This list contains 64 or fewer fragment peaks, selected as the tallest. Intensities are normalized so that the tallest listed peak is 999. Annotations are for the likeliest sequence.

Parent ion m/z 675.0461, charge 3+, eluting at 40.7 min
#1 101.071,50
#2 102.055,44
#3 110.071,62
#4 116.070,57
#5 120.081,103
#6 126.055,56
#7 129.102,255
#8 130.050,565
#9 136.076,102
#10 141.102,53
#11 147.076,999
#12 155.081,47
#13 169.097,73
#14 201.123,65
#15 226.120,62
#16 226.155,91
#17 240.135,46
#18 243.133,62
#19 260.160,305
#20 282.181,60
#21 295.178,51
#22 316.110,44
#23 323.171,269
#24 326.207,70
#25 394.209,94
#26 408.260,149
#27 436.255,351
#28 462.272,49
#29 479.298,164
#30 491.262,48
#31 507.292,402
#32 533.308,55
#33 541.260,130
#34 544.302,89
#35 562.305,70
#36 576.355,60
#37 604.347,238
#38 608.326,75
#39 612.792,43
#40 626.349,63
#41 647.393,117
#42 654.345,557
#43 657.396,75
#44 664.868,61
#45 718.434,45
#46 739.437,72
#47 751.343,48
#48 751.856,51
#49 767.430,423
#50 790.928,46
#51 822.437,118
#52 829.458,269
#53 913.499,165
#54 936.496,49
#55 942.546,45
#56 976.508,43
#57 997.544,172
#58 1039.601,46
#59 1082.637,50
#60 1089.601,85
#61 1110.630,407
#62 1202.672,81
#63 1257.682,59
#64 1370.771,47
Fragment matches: 101.071 (imm. Q); 102.055 (imm. E); 130.050 (y1-NH3); 141.102 (a2); 147.076 (y1); 155.081 (internal-PG); 169.097 (b2); 226.120 (b3); 226.155 (internal-PK); 243.133 (y2-NH3); 260.160 (y2); 282.181 (internal-PAL); 295.178 (a4); 323.171 (b4); 394.209 (b5); 436.255 (internal-PGPAL); 479.298 (a6); 491.262 (internal-PAPGPA); 507.292 (b6); 533.308 (internal-PGPALP); 541.260 (internal-PKEDA); 604.347 (b7); 626.349 (y12++); 654.345 (internal-PKEDAL); 829.458 (b10); 913.499 (y8); 997.544 (b12); 1082.637 (a13); 1110.630 (b13)
Candidate: APGPALPAPGPALPKEDALLQ (prob. 99%)
Modifications: none | Elemental formula: C93H151N23O27 | Theoretical neutral mass: 2022.1150 Da | Cleavages seen: 12 of 20 | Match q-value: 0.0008 | Neutral mass: 2022.116 Da | Residues the ladder does not order: A1-P2, A8-P9, P11-A12, P14-L19

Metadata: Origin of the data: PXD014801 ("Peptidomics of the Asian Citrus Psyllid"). Species sampled: Diaphorina citri. The peptides went into the measurement without being digested by a protease. Instrument used: Orbitrap Fusion Lumos.